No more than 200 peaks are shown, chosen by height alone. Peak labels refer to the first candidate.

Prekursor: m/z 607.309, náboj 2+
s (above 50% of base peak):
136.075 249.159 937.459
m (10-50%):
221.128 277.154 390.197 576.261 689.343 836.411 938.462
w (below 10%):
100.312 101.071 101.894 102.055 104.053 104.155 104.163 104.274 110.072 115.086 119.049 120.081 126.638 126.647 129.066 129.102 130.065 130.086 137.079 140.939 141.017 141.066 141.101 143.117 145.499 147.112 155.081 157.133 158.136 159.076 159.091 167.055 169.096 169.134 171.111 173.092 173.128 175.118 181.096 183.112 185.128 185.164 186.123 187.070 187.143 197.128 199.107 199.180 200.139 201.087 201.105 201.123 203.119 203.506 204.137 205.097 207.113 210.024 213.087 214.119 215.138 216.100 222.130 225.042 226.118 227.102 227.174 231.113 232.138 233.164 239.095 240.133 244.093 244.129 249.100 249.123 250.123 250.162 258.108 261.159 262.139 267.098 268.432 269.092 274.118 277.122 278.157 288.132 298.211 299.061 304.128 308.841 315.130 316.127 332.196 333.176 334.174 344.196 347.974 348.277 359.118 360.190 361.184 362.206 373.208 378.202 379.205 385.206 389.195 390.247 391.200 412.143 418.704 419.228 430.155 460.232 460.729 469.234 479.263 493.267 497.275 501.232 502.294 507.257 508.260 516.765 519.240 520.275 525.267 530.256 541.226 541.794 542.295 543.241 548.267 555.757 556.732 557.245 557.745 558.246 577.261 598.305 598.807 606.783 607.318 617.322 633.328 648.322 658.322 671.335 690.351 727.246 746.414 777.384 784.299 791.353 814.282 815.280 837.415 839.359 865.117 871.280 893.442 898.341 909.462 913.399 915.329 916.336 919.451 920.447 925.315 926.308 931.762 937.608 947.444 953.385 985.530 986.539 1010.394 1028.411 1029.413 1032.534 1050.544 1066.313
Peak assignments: 147.112 = y1 +K, 262.139 = y2 +D, 333.176 = y3 +A, 390.197 = y4 +G, 519.240 = y5 +E, 576.261 = y6 +G, 689.343 = y7 +I, 836.411 = y8 +F, 937.459 = y9 +T, 469.234 = y9²⁺, 1050.544 = y10 +I, 277.154 = b2 +YI, 378.202 = b3 +T, 525.267 = b4 +F, 129.102 = y1-H2O, 130.086 = y1-NH3, 244.129 = y2-H2O, 501.232 = y5-H2O, 671.335 = y7-H2O, 919.451 = y9-H2O, 460.232 = y9-H2O²⁺, 1032.534 = y10-H2O, 516.765 = y10-H2O²⁺, 360.190 = b3-H2O, 507.257 = b4-H2O, 249.159 = a2, 497.275 = a4, 598.305 = p-H2O²⁺, 101.071 = internal GA-CO, 129.066 = internal GA, 143.117 = internal IG-CO, 159.076 = internal GE-CO, 171.111 = internal IG, 187.070 = internal GE, 187.143 = internal IT-CO, 197.128 = internal IT-H2O, 215.138 = internal IT, 221.128 = internal TF-CO, 231.113 = internal TF-H2O, 233.164 = internal FI-CO, 244.093 = internal GEG, 249.123 = internal TF, 258.108 = internal EGA, 261.159 = internal FI, 315.130 = internal GEGA, 344.196 = internal ITF-H2O, 362.206 = internal ITF, 419.228 = internal TFIG, 102.055 = E immonium, 120.081 = F immonium, 136.075 = Y immonium, 137.079 = Y immonium isotope, 222.130 = internal TF-CO isotope, 250.123 = internal TF isotope, 250.162 = a2 isotope, 278.157 = b2 isotope, 379.205 = b3 isotope, 391.200 = y4 isotope, 460.729 = y9-H2O²⁺ isotope, 508.260 = b4-H2O isotope, 577.261 = y6 isotope, 598.807 = p-H2O²⁺ isotope, 690.351 = y7 isotope, 837.415 = y8 isotope, 920.447 = y9-H2O isotope, 938.462 = y9 isotope
Top hit: YITFIGEGADK
Chance of being right: 99%
Molecular formula: C56H84N12O18
Theoretical neutral mass: 1212.6027 Da
Bonds covered: 10 of 10
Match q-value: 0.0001
Organism: Marchantia polymorpha
Precursor neutral mass: 1212.603 Da

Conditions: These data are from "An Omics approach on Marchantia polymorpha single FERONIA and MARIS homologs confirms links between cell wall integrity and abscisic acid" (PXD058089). Organism of origin: Marchantia polymorpha. Recorded for this sample: run type: fraction series; material: thallus with rhizoids; pooled conditions: Tak-1, Tak-2, Mpfer-1, Mpmri-1; extract: strong cation exchange fractionation; fraction: SCX fraction 7. Digest: trypsin. The instrument in this experiment was Q Exactive Plus; ions were fragmented by HCD.